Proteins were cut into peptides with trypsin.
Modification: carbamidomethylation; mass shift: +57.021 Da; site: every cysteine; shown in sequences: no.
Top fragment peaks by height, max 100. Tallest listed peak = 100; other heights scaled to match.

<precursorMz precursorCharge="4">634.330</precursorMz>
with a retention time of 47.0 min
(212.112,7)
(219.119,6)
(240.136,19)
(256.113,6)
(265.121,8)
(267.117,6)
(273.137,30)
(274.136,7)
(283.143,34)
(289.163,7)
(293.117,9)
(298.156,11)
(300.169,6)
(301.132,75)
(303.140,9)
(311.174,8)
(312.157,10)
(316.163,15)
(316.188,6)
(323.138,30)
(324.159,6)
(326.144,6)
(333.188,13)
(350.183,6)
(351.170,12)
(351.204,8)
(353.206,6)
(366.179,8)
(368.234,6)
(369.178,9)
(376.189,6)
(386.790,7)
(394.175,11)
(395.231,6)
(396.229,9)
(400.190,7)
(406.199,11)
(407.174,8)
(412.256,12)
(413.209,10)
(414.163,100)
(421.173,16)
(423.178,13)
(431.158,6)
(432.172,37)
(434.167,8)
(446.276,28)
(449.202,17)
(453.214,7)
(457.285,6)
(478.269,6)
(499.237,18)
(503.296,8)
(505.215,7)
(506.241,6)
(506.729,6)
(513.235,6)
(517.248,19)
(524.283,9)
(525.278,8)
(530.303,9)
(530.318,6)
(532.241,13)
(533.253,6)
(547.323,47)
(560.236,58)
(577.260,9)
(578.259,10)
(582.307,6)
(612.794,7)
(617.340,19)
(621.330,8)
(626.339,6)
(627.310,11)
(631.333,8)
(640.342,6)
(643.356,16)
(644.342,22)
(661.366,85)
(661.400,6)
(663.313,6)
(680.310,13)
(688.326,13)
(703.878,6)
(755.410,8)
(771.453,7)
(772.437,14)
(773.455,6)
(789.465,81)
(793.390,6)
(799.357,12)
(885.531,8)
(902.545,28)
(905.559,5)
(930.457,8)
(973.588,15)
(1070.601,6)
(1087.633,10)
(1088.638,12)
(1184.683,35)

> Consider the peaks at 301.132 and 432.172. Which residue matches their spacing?
Gap of 131.040 observed, consistent with residue mass 131.040 for methionine (M).

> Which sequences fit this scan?
HYMQKEIYEQPNAIKNTLTGR
Est. probability: 0.99

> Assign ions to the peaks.
* 265.121 = internal-YE-CO
* 273.137 = a2
* 283.143 = internal-PNA
* 293.117 = internal-YE
* 301.132 = b2
* 316.163 = y3-NH3
* 316.188 = internal-TLT
* 333.188 = y3
* 395.231 = y7^2+
* 396.229 = internal-PNAI
* 400.190 = b6-H2O^2+
* 406.199 = internal-EIY
* 414.163 = b3-H2O
* 421.173 = internal-YEQ
* 432.172 = b3
* 446.276 = y4
* 517.248 = internal-MQKE
* 530.303 = y5-NH3
* 532.241 = a4
* 547.323 = y5
* 560.236 = b4
* 643.356 = y6-H2O
* 644.342 = y6-NH3
* 661.366 = y6
* 688.326 = b5
* 771.453 = y7-H2O
* 772.437 = y7-NH3
* 789.465 = y7
* 799.357 = b6-H2O
* 885.531 = y8-NH3
* 902.545 = y8
* 930.457 = b7
* 973.588 = y9
* 1070.601 = y10-NH3
* 1087.633 = y10
* 1088.638 = y10 13C
* 1184.683 = y11

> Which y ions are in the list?
y3, y4, y5, y6, y7, y8, y9, y10 and y11.